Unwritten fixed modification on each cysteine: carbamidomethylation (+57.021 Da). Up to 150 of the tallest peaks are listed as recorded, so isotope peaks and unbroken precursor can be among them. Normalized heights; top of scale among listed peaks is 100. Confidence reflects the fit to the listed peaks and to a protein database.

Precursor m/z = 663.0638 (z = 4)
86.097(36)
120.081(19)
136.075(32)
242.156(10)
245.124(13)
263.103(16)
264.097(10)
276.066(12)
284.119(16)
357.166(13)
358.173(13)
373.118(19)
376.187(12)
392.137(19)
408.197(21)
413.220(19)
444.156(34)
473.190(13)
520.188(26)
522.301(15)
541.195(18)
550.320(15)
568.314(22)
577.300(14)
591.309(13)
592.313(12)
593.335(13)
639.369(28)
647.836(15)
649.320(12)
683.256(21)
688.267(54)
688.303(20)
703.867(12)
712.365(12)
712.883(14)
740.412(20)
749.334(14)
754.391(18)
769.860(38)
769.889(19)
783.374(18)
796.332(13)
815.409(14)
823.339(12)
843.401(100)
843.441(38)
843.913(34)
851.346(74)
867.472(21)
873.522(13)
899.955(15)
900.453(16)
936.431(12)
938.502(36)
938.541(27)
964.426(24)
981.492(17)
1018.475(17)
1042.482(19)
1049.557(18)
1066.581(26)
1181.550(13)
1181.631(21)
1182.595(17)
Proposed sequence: CDPAPFYLFDEIDQALDAQHRK
Certainty: 0.99
Mods: only the fixed ones
Molecular formula: C118H173N31O37S
Calculated monoisotopic mass: 2648.2329 Da
Explained intensity: 56%
Cleavages seen: 15 of 21
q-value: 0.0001
From protein: Structural maintenance of chromosomes protein 3 (SMC3, Q9UQE7)
Organism: Homo sapiens
Measured neutral mass: 2648.226 Da
Order not shown by the fragments: C1-D2, P5-F6, A18-K22
Peak annotations: imm(L/I) at 86.097 | imm(F) at 120.081 | imm(Y) at 136.075 | int. FD at 263.103 | b2 at 276.066 | b3 at 373.118 | int. LFD at 376.187 | int. PAPF at 413.220 | b4 at 444.156 | int. DEID at 473.190 | y4-H2O at 550.320 | y10²⁺ at 591.309 | y5 at 639.369 | y11²⁺ at 647.836 | b6 at 688.267 | y12-NH3²⁺ at 703.867 | y12²⁺ at 712.365 | y6 at 754.391 | y13²⁺ at 769.889 | int. PFYLFD at 783.374 | y14²⁺ at 843.401 | b7 at 851.346 | y7 at 867.472 | y15²⁺ at 899.955 | y15²⁺ 13C at 900.453 | a8 at 936.431 | y8 at 938.502 | b8 at 964.426 | y16²⁺ at 981.492 | y9-NH3 at 1049.557 | y9 at 1066.581

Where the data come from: The sample derives from Homo sapiens. iPSC (585A1) protein digest analysed without prefractionation on a 2-m monolithic silica C18 capillary column, TripleTOF 5600; searched with ProteinPilot, X!Tandem and Comet against UniProt/Swiss-Prot human, 1% FDR. Conditions of this sample: strain: 585A1 induced pluripotent stem cell line; material: cells. The protein sample was treated with trypsin for digestion. Note that the instrument was TripleTOF 5600.